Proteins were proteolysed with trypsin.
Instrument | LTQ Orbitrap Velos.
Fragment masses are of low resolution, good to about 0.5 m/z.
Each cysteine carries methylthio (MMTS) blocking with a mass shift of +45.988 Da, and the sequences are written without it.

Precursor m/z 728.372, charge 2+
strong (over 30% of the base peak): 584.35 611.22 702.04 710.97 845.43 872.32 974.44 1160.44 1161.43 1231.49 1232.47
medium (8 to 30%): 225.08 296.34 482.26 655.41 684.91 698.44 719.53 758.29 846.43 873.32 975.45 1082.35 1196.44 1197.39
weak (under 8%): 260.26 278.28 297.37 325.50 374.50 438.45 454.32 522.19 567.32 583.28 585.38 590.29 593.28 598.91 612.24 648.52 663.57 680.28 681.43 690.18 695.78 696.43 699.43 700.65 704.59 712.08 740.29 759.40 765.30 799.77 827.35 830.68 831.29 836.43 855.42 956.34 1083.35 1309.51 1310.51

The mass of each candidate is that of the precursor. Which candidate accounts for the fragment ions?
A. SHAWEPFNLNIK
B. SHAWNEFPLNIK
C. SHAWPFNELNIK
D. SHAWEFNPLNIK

Candidate D.

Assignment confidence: very strong, 99%
Annotated peaks: 260.26 (y(2)), 584.35 (y(5)), 698.44 (y(6)), 845.43 (y(7)), 974.44 (y(8)), 1160.44 (y(9)), 1231.49 (y(10)), 684.91 (y(11)^2), 225.08 (b(2)), 296.34 (b(3)), 482.26 (b(4)), 611.22 (b(5)), 758.29 (b(6)), 872.32 (b(7)), 1082.35 (b(9)), 1196.44 (b(10)), 1309.51 (b(11)), 655.41 (b(11)^2), 567.32 (y(5)-NH3), 956.34 (y(8)-H2O), 278.28 (b(3)-H2O), 593.28 (b(5)-H2O), 740.29 (b(6)-H2O), 855.42 (b(7)-NH3), 454.32 (a(4)), 583.28 (a(5)), 719.53 (parent-H2O^2), 585.38 (y(5)+i), 612.24 (b(5)+i), 699.43 (y(6)+i), 759.40 (b(6)+i), 846.43 (y(7)+i), 873.32 (b(7)+i), 975.45 (y(8)+i), 1083.35 (b(9)+i), 1161.43 (y(9)+i), 1197.39 (b(10)+i), 1232.47 (y(10)+i), 1310.51 (b(11)+i)